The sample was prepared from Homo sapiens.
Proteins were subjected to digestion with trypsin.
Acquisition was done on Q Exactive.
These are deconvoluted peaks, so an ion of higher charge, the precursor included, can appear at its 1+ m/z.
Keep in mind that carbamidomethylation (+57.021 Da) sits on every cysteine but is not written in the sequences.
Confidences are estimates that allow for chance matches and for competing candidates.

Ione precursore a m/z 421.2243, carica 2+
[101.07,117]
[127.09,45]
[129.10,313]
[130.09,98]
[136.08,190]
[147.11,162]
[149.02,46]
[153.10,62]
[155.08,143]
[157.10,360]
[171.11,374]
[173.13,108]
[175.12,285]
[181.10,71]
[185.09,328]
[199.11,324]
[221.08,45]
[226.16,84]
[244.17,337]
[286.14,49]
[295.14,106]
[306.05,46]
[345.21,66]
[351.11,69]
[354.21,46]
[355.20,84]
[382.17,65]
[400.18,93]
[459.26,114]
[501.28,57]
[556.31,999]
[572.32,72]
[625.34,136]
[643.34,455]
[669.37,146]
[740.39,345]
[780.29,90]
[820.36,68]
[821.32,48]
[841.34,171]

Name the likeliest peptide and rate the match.
1. TPSPSQPK (confidence 0.99)

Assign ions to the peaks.
mz,ion
556.31,y5
643.34,y6
171.11,a2
157.10,internal-PS-CO
740.39,y7
244.17,y2
185.09,internal-PS
199.11,b2
129.10,y1-H2O
147.11,y1
625.34,y6-H2O
101.07,imm Q
459.26,y4
130.09,y1-NH3
400.18,internal-SPSQ
226.16,y2-H2O
355.20,y3-NH3
181.10,b2-H2O
286.14,b3
354.21,y3-H2O

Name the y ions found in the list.
y1, y2, y4, y5, y6 and y7.

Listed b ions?
b2 and b3.

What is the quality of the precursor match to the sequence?
Using the theoretical m/z of 421.2243, one obtains an error of -0.1 ppm.